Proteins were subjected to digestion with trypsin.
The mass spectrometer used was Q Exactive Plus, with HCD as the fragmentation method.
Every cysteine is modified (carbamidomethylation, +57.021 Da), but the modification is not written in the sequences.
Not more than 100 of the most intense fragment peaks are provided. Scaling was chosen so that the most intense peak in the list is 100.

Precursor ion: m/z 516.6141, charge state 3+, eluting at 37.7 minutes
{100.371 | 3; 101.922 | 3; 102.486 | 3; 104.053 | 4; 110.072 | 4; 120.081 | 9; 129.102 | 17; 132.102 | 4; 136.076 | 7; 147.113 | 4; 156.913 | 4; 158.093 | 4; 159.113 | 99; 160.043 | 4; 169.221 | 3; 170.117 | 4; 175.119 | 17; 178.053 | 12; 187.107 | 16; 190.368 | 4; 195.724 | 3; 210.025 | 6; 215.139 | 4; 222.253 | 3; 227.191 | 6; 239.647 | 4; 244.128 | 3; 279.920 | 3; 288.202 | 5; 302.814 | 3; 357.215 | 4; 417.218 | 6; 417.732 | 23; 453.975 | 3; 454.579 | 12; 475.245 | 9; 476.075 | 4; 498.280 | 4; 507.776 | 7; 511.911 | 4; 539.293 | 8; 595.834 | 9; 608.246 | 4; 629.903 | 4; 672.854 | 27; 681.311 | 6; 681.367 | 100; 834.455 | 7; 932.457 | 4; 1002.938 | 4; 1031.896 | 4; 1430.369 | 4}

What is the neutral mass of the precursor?
1546.820 Da [(m/z − 1.00728) × 3].

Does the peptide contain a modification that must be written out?
No, there is none to report.

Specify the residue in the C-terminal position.
Residue: arginine (R).

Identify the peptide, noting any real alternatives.
SVGNIKDVQEFRR (prob. 0.99)

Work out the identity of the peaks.
y1: 175.119
y3^2+: 239.647
y6: 834.455
y6^2+: 417.732
y7^2+: 475.245
y8^2+: 539.293
y9^2+: 595.834
y11^2+: 681.367
y11^3+: 454.579
b2: 187.107
b3: 244.128
y1-NH3: 158.093
y7-NH3: 932.457
y11-NH3^2+: 672.854
a2: 159.113
internal-IKD: 357.215
imm F: 120.081